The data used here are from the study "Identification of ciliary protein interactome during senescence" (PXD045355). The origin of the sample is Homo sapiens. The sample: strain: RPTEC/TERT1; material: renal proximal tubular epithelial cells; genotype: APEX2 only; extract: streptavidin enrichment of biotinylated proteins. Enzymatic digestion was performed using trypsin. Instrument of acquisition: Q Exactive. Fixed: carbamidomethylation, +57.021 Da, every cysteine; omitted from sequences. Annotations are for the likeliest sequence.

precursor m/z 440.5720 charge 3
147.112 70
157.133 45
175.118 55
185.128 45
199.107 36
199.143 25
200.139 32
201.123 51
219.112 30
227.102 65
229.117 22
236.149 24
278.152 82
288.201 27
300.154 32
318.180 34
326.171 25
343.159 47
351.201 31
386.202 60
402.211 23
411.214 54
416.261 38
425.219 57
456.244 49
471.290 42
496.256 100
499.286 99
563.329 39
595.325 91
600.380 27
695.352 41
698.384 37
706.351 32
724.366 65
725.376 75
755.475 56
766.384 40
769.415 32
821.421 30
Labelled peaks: y1 +K 147.112, y2 +M 278.152, y3 +F 425.219, y4 +A 496.256, y5 +V 595.325, y6 +E 724.366, y7 +P 821.421, y7++ 411.214, b2 +AK 200.139, b4 +GE 386.202, b5 +I 499.286, b7 +PE 725.376, y6-H2O 706.351, y7-H2O++ 402.211, a5 471.290, int(PE-CO) 199.107, int(EV-CO) 201.123, int(AF) 219.112, int(PE) 227.102, int(EV) 229.117, int(GEI) 300.154, int(VAF) 318.180, int(PEV) 326.171
Proposed peptides:
1) AKGEIPEVAFMK: 99%
Modifications: none
Theoretical neutral mass: 1318.6955 Da
Precursor mass error: -1.0 ppm
Intensity explained: 65%
Backbone bonds with an ion: 9 of 11
Source protein: Nuclear RNA export factor 1 (NXF1, Q9UBU9)
Organism: Homo sapiens
Observed mass: 1318.694 Da
Residues the ladder does not order: A1-K2, G3-E4